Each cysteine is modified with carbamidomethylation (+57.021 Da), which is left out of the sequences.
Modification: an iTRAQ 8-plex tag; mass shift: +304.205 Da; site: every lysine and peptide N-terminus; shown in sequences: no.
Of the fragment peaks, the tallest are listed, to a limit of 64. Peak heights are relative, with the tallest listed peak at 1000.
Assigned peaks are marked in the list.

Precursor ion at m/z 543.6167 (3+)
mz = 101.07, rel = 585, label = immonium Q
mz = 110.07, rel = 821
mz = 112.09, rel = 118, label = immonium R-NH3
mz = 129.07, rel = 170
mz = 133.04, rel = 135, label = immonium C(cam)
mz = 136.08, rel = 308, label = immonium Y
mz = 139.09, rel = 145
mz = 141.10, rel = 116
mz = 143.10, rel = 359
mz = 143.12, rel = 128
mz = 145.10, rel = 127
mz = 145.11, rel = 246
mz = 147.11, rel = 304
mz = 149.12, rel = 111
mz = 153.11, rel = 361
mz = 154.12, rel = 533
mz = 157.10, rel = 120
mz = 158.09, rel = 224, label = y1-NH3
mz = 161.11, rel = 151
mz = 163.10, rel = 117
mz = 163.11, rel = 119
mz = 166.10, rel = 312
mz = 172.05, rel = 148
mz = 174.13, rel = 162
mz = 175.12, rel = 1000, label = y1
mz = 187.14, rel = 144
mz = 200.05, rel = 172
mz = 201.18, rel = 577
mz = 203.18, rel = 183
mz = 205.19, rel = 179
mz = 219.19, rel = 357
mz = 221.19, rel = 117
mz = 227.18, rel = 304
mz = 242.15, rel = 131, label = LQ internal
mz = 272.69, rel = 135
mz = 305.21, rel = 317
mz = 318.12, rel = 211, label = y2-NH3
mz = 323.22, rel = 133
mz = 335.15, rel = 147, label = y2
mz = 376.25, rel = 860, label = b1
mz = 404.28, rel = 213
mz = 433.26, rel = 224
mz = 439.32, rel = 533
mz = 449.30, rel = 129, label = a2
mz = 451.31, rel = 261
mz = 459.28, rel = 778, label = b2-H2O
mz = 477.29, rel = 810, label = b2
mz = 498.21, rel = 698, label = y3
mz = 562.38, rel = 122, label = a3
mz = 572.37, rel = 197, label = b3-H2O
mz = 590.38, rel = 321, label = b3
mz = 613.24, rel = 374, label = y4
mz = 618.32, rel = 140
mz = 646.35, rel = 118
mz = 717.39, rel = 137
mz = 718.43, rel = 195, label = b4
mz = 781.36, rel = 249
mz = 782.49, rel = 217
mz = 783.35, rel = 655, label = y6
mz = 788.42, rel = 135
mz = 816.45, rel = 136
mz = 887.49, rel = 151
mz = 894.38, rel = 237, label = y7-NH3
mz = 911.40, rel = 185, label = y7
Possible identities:
* ATLQQGLDYCR	near certain
Modifications: only the fixed ones
Precursor mass error: -0.8 ppm
Intensity explained: 47%
Backbone bonds with an ion: 9 of 10
Taxon: Ctenopharyngodon idella
Observed mass: 1627.828 Da

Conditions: Digestion enzyme: trypsin. MS used: Q Exactive.